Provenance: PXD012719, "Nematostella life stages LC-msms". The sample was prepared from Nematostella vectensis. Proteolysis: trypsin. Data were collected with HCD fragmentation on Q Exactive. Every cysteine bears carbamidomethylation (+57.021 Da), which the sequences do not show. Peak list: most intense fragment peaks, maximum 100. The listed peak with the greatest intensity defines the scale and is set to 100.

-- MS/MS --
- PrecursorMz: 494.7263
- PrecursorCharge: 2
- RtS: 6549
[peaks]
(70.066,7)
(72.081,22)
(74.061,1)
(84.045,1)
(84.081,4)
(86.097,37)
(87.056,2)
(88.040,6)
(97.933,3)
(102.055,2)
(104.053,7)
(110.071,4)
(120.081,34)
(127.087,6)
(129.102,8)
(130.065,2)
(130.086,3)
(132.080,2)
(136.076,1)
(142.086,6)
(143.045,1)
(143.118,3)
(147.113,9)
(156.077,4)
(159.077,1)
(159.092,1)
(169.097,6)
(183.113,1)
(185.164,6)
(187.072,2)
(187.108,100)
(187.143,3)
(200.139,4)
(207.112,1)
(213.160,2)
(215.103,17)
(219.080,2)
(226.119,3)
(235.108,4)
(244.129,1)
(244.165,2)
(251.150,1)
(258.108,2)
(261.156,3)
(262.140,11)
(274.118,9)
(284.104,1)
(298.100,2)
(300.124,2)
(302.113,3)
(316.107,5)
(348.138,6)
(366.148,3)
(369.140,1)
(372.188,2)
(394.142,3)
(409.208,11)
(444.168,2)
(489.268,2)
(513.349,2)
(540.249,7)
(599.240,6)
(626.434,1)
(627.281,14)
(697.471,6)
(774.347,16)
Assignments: y1 = 147.113; y2 = 262.140; y3 = 409.208; y4 = 540.249; y5 = 627.281; y6 = 774.347; b2 = 215.103; y1-H2O = 129.102; y1-NH3 = 130.086; y2-H2O = 244.129; a1 = 88.040; a2 = 187.108; int(FS-CO) = 207.112; int(SM) = 219.080; int(FS) = 235.108; int(FSM-H2O) = 348.138; int(FSM) = 366.148; int(MFD) = 394.142; imm V = 72.081; imm K-NH3 = 84.081; imm M = 104.053; imm F = 120.081
ID: DVFSMFDK, 99%
Modifications: none
Elemental formula: C45H65N9O14S
Theoretical neutral mass: 987.4372 Da
Explained intensity: 64%
Backbone bonds with an ion: 6 of 7
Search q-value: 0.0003
From protein: EF-hand domain-containing protein (NEMVEDRAFT_v1g247005, A7SRU9)
Position in protein: 11-18
Protein's organism: Nematostella vectensis
Measured neutral mass: 987.438 Da
Order not shown by the fragments: D1-V2